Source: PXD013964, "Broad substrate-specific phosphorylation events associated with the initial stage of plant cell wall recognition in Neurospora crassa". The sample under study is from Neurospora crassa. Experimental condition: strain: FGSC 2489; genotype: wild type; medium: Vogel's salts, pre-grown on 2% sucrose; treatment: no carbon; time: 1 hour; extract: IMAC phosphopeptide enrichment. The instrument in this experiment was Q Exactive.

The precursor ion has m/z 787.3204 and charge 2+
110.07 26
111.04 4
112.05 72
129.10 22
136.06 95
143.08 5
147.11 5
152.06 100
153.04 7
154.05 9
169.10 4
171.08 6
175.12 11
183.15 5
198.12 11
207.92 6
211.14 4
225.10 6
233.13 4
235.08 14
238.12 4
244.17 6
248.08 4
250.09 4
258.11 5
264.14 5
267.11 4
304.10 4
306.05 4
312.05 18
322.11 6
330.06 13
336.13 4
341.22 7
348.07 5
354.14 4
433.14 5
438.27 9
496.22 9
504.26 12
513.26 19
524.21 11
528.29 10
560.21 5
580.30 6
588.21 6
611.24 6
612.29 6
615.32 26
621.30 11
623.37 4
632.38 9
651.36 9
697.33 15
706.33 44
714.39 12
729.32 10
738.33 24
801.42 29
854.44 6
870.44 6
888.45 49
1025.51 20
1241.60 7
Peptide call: SM[+15.9949]SEHSSVSGGGLS[+79.9663]R, probability 65% / SM[+15.9949]SEHSSVS[+79.9663]GGGLSR, probability 30%
The site of the modification is ambiguous.
Measured neutral mass: 1572.626 Da
Identified fragments (first sequence):
110.07 26 imm. H
111.04 4 n/a
112.05 72 n/a
129.10 22 n/a
136.06 95 n/a
143.08 5 n/a
147.11 5 n/a
152.06 100 n/a
153.04 7 n/a
154.05 9 n/a
169.10 4 n/a
171.08 6 b(2)-CH4SO
175.12 11 y(1)
183.15 5 n/a
198.12 11 n/a
207.92 6 n/a
211.14 4 n/a
225.10 6 n/a
233.13 4 n/a
235.08 14 b(2)
238.12 4 n/a
244.17 6 n/a
248.08 4 n/a
250.09 4 n/a
258.11 5 b(3)-CH4SO
264.14 5 n/a
267.11 4 n/a
304.10 4 b(3)-H2O
306.05 4 n/a
312.05 18 n/a
322.11 6 b(3)
330.06 13 n/a
336.13 4 int SEH-H2O
341.22 7 n/a
348.07 5 n/a
354.14 4 int SEH
433.14 5 b(4)-H2O
438.27 9 n/a
496.22 9 n/a
504.26 12 n/a
513.26 19 y(11)-H3PO4++
524.21 11 b(5)-CH4SO
528.29 10 y(6)-H3PO4
560.21 5 b(12)++
580.30 6 n/a
588.21 6 b(5)
611.24 6 b(6)-CH4SO
612.29 6 n/a
615.32 26 y(7)-H3PO4
621.30 11 y(13)-H3PO4++
623.37 4 n/a
632.38 9 n/a
651.36 9 n/a
697.33 15 n/a
706.33 44 n/a
714.39 12 y(8)-H3PO4
729.32 10 n/a
738.33 24 precursor-H3PO4++
801.42 29 y(9)-H3PO4
854.44 6 n/a
870.44 6 n/a
888.45 49 y(10)-H3PO4
1025.51 20 y(11)-H3PO4
1241.60 7 y(13)-H3PO4